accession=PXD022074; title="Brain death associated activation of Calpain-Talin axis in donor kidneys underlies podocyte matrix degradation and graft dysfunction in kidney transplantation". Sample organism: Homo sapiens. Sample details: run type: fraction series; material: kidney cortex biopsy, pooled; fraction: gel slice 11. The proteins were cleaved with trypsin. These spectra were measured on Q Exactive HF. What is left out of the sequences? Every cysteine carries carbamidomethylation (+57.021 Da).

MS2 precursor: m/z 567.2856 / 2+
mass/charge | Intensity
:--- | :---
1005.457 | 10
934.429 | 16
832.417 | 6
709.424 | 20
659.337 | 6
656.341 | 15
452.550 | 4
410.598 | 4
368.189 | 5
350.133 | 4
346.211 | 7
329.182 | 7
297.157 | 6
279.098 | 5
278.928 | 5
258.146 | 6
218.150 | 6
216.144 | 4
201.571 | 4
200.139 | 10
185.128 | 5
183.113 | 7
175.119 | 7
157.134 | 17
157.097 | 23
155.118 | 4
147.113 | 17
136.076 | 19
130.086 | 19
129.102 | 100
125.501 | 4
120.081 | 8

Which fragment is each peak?
147.113 [y(1) +K]; 218.150 [y(2) +A]; 346.211 [y(3) +Q]; 656.341 [y(5) +YF]; 934.429 [y(7) +YD]; 1005.457 [y(8) +A]; 200.139 [b(2) +KA]; 129.102 [y(1)-H2O]; 130.086 [y(1)-NH3]; 329.182 [y(3)-NH3]; 183.113 [b(2)-NH3]; 350.133 [int AYD]; 120.081 [immonium F]; 136.076 [immonium Y]

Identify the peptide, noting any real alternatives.
KAYDYFQAK (prob. 99%)